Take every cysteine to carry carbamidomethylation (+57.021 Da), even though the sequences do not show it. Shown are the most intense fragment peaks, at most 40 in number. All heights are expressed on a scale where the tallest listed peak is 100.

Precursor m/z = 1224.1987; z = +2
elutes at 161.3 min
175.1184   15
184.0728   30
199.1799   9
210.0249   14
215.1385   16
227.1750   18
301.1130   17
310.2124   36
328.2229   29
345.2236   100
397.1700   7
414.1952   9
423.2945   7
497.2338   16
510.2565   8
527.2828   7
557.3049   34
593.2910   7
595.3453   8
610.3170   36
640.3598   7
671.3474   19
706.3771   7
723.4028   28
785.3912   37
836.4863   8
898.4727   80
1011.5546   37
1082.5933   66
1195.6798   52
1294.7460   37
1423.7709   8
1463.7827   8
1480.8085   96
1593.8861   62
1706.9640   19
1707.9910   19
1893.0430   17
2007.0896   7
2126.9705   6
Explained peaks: 175.1184 [y_1] | 345.2236 [y_3] | 557.3049 [y_5] | 671.3474 [y_6] | 785.3912 [y_7] | 898.4727 [y_8] | 1011.5546 [y_9] | 1082.5933 [y_10] | 1195.6798 [y_11] | 1294.7460 [y_12] | 1480.8085 [y_14] | 1593.8861 [y_15] | 1706.9640 [y_16] | 1893.0430 [y_18] | 2007.0896 [y_19] | 227.1750 [b_2] | 328.2229 [b_3] | 1463.7827 [y_14-NH3] | 310.2124 [b_3-H2O] | 423.2945 [b_4-H2O] | 595.3453 [b_6-NH3] | 723.4028 [b_7-H2O] | 836.4863 [b_8-H2O] | 199.1799 [a_2] | 215.1385 [int(LT)] | 301.1130 [int(NGE)] | 414.1952 [int(INGE)]
Interpretation: LLTINGEILGEVLAILNNPDGLR 0.99
PTMs: none; Molecular formula: C109H187N29O34; Theoretical neutral mass: 2446.3795 Da; Explained intensity: 84%; Bond coverage: 17 of 22; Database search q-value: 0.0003; Taxon: Salmo salar; Neutral mass: 2446.383 Da

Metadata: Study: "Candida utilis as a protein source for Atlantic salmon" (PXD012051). The material is from Salmo salar. Conditions of this sample: material: blood plasma. The proteins were cleaved with trypsin. The mass spectrometer used for acquisition was Q Exactive.